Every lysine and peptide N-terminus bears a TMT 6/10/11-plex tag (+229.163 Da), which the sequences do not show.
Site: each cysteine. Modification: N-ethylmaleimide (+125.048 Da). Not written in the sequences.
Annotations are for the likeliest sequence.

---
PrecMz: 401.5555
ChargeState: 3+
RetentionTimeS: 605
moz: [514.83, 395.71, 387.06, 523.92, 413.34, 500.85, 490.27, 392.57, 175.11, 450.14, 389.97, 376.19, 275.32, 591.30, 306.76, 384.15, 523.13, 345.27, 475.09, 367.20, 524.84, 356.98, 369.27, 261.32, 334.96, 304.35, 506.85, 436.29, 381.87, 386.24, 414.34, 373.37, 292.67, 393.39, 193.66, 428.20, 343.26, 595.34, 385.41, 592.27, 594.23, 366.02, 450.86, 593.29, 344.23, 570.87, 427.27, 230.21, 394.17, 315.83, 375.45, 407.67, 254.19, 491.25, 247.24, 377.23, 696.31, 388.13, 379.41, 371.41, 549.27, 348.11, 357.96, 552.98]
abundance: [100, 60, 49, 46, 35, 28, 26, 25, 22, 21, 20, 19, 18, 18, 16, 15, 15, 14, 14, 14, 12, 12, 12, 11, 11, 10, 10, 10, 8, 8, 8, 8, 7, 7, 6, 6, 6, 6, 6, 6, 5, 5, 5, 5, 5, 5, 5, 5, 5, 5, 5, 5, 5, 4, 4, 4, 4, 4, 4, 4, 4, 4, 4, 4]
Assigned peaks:
y1	175.11
y2	304.35
y3	490.27
y4	591.30
b1	386.24
b3 2+	306.76
b5 2+	450.14
b6 2+	514.83
precursor-H2O 3+	395.71
y3 isotope	491.25
y4 isotope	592.27
Top candidate: RPETWER - 95%
Mods: only the fixed ones
Theoretical neutral mass: 1201.6407 Da
Intensity explained: 34%
Backbone bonds with an ion: 5 of 6
Source protein: Telomerase protein component 1 (Tep1, P97499)
Protein positions: 500-506
Taxon: Mus musculus

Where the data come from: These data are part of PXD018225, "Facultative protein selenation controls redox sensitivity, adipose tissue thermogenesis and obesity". Material from Mus musculus was analysed. The digesting enzyme was trypsin. Mass spectrometer: LTQ Orbitrap Velos. Fragmentation method: CID. Fragments were measured at unit resolution, so match them within 0.5 m/z.